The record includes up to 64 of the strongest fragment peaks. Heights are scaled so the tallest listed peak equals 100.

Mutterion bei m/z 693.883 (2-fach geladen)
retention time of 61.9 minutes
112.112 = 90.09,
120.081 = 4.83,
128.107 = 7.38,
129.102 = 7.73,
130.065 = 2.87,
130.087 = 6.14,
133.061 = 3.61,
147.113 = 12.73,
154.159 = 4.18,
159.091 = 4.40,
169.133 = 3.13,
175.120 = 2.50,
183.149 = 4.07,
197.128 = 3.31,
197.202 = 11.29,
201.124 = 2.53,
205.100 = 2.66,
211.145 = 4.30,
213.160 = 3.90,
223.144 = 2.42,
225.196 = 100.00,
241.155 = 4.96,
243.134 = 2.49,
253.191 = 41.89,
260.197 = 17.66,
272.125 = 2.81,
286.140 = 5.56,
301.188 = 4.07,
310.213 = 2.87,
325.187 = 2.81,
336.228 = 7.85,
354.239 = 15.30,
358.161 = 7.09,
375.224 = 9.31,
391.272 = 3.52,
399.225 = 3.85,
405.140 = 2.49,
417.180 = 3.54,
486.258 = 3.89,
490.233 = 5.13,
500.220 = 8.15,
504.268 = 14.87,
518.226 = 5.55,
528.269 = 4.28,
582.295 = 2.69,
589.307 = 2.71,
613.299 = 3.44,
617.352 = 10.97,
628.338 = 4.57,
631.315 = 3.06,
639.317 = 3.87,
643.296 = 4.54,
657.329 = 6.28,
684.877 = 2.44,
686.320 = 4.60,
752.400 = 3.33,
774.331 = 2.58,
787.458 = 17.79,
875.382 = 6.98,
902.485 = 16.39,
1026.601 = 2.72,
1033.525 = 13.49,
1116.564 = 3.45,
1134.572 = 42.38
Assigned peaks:
112.112,a1
129.102,y1-H2O
130.087,y1-NH3
147.113,y1
225.196,a2
243.134,IE internal
253.191,b2
260.197,y2
286.140,DGL internal
336.228,b3-H2O
354.239,b3
358.161,IED internal
375.224,y3
399.225,DGLI internal
417.180,MDGL internal
486.258,y4-H2O
504.268,y4
582.295,b5-H2O
617.352,y5
639.317,b6-H2O
657.329,b6
684.877,parent-H2O 2+
752.400,b7-H2O
787.458,y7
902.485,y8
1033.525,y9
1116.564,y10-H2O
1134.572,y10
Possible sequences: {"[Delta:H(2)C(2)]-ILTMDGLIEDIK": 0.65}
Precursor neutral mass: 1385.751 Da

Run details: The biological source of the sample is Homo sapiens. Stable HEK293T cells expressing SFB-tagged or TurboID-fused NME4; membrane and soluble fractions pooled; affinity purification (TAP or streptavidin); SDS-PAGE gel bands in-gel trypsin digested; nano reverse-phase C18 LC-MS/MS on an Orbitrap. Sample details: strain: HEK293T; material: cells; treatment: bait: NME4. The sample was digested using trypsin. Note that the data were acquired on Q Exactive HF with HCD fragmentation.